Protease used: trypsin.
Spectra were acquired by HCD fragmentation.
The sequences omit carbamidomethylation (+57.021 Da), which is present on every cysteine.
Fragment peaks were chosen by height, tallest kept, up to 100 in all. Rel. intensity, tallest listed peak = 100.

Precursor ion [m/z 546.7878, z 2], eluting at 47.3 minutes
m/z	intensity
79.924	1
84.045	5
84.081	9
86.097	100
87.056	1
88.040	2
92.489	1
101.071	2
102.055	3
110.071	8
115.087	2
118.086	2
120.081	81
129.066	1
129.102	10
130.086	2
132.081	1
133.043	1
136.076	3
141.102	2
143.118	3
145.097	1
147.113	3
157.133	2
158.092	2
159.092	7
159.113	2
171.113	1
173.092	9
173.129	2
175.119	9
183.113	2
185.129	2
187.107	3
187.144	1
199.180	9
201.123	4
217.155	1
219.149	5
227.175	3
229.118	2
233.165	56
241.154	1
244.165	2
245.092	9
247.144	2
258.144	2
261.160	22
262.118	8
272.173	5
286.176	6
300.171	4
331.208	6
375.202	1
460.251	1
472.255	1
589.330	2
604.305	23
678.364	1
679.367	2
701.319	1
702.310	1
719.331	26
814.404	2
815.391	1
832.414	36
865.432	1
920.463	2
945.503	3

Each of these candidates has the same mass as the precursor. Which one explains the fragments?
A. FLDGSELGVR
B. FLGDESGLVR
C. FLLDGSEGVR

Option C.

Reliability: 0.99
Ion assignments: 86.097 [immonium L/I] | 120.081 [immonium F] | 233.165 [a2] | 832.414 [y8] | 719.331 [y7] | 604.305 [y6] | 261.160 [b2] | 199.180 [int(LL-CO)] | 175.119 [y1] | 331.208 [y3] | 84.045 [immonium E-H2O] | 201.123 [int(LD-CO)] | 227.175 [int(LL)] | 945.503 [y9] | 102.055 [immonium E] | 229.118 [int(LD)] | 814.404 [y8-H2O] | 158.092 [y1-NH3] | 88.040 [immonium D] | 460.251 [y4] | 701.319 [y7-H2O] | 702.310 [y7-NH3] | 815.391 [y8-NH3]